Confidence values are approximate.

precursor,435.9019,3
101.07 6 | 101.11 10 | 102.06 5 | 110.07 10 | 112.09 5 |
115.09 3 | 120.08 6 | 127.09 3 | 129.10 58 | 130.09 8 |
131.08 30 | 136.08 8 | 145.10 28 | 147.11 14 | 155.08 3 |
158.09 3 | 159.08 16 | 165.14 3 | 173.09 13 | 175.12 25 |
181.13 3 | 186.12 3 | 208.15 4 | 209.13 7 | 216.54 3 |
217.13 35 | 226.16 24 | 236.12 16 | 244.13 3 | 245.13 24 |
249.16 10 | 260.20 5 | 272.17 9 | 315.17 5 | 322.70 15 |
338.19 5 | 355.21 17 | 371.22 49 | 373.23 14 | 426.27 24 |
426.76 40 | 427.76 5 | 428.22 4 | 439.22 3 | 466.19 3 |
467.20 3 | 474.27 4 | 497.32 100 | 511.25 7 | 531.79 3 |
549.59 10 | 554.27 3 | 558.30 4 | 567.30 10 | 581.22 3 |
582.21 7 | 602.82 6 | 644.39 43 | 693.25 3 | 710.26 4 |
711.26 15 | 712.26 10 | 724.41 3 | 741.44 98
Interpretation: TAADKDHGHLLK (90%)
Modifications: none; Elemental formula: C56H92N18O18; Precursor mass error: +0.1 ppm; Bond coverage: 6 of 11; Source protein: Serine/threonine-protein phosphatase (PP, D8LS29); Precursor neutral mass: 1304.684 Da; Termini: one end was not made by the enzyme; Residues whose order the peaks leave open: K5-L10
Annotated peaks: y_1 = 147.11, y_2 = 260.20, y_8++ = 474.27, y_9++ = 531.79, y_10++ = 567.30, y_11++ = 602.82, b_2 = 173.09, b_3 = 244.13, y_1-H2O = 129.10, y_1-NH3 = 130.09, y_10-H2O++ = 558.30, b_2-H2O = 155.08, a_2 = 145.10, immonium K = 101.11, immonium H = 110.07

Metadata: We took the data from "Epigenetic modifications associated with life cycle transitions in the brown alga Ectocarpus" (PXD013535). Sampled organism(s): Ectocarpus siliculosus. Sample details: strain: Ec32; material: histones from isolated nuclei; extract: acid-extracted histones, SDS-PAGE gel band, protease digest. Cleaved with trypsin. Spectra from Q Exactive HF-X, fragmentation method HCD.